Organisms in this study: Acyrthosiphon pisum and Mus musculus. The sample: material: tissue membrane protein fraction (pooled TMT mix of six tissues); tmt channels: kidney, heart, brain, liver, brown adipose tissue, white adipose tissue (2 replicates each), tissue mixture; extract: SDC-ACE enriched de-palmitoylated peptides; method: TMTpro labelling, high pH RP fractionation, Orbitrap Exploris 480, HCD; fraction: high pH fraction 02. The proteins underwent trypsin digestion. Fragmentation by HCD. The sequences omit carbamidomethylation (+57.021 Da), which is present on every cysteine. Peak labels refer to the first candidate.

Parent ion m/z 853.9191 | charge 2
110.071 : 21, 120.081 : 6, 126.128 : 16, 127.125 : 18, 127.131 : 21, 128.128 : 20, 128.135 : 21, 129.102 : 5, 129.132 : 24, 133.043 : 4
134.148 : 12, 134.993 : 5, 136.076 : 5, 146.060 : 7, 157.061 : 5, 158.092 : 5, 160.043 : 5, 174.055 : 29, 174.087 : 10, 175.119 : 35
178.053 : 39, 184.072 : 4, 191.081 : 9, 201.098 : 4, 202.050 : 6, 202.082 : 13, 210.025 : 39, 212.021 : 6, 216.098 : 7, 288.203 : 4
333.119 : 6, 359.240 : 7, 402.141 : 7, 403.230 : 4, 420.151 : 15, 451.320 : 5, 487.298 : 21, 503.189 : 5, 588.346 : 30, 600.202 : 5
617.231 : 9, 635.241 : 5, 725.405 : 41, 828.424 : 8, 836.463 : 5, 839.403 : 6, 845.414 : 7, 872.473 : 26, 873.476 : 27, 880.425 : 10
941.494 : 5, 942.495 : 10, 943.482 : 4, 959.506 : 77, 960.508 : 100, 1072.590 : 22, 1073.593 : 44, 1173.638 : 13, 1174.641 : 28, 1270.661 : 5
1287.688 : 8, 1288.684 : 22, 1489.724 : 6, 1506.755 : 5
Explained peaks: 175.119 y1, 288.203 y2, 359.240 y3, 487.298 y5, 588.346 y6, 725.405 y7, 872.473 y8, 959.506 y9, 1072.590 y10, 1173.638 y11, 1287.688 y12, 202.082 b2, 420.151 b3, 635.241 b5, 158.092 y1-NH3, 941.494 y9-H2O, 1270.661 y12-NH3, 184.072 b2-H2O, 402.141 b3-H2O, 617.231 b5-H2O, 174.087 a2, 216.098 NT internal, 333.119 W(diox)N internal, 110.071 H immonium, 120.081 F immonium, 873.476 y8 M+1
Putative IDs:
1) NSW(diox)NTISFHTGAALR (90%)
PTMs: dioxidation on W3
Elemental formula: C74H111N23O24
Theoretical neutral mass: 1705.8172 Da
Intensity explained: 43%
Bonds covered: 12 of 14
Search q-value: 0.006
Source protein: Contactin-associated protein 1 (Cntnap1, O54991)
Position in protein: 784-798
Neutral mass: 1705.824 Da